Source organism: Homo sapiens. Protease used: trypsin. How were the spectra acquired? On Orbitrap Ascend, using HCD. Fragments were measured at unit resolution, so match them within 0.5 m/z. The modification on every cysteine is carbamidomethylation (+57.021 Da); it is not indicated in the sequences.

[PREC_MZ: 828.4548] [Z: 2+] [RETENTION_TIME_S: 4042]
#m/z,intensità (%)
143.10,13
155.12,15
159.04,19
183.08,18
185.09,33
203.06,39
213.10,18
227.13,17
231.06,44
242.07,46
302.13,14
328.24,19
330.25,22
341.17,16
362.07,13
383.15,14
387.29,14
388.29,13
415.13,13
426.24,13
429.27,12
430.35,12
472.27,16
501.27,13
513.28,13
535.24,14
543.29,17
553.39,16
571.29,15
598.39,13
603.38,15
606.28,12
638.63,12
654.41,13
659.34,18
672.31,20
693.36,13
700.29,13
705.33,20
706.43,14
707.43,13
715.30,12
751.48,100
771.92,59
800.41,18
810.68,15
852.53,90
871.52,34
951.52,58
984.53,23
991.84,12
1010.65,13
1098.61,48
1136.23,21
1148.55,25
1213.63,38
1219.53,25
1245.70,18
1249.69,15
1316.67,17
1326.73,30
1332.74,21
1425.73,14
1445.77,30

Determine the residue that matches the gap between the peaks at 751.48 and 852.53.
Gap 101.05: threonine (T), residue mass 101.05.

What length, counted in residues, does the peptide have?
15 amino acid residues.

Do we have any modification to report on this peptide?
Affirmative: a heavy SILAC label on R15.

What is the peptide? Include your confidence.
- VMVLDFVTPTPLGTR(+10.01) 0.99

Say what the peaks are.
[(185.09, "y1"), (553.39, "y5"), (654.41, "y6"), (751.48, "y7"), (852.53, "y8"), (951.52, "y9"), (1098.61, "y10"), (1213.63, "y11"), (1326.73, "y12"), (1425.73, "y13"), (231.06, "b2"), (330.25, "b3"), (705.33, "b6"), (213.10, "b2-H2O"), (984.53, "b9-H2O"), (203.06, "a2"), (302.13, "a3")]